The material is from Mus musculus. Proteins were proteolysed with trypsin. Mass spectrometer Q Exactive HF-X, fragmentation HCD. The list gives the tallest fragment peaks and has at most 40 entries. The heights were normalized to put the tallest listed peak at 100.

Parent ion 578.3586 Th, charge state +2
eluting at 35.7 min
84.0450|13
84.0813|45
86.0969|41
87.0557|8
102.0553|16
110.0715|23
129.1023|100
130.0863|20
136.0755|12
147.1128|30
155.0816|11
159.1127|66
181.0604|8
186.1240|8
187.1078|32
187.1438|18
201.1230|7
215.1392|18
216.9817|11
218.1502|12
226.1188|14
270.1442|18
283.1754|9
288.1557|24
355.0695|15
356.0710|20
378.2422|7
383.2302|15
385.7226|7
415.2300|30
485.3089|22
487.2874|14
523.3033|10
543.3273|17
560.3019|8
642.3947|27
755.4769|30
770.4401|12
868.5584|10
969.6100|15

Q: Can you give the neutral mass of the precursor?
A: 1154.703 Da, the result of (m/z minus 1.00728) times 2.

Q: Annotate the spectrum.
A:
ion	m/z
Imm-K-NH3	84.0813
Imm-L/I	86.0969
Imm-N	87.0557
y1-H2O	129.1023
y1-NH3	130.0863
y1	147.1128
internal GP	155.0816
a2	159.1127
internal KG	186.1240
b2	187.1078
internal TL-CO	187.1438
internal VT	201.1230
internal TL	215.1392
b3-H2O	270.1442
internal KGP	283.1754
b3	288.1557
y7(2+)	378.2422
b4-H2O	383.2302
y4	415.2300
y9(2+)	485.3089
y5	543.3273
y6	642.3947
y7	755.4769
y8	868.5584
y9	969.6100

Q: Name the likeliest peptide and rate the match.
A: SVTLLVKGPNK
Certainty: 99%

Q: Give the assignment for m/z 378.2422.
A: The m/z 378.2422 peak is y7(2+), meaning the last 7 residues (LVKGPNK), charge 2+.

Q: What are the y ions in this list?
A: y1, y4, y5, y6, y7, y8 and y9.

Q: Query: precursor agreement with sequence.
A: Calc. m/z 578.3584, error +0.3 ppm.

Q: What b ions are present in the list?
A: b2 and b3.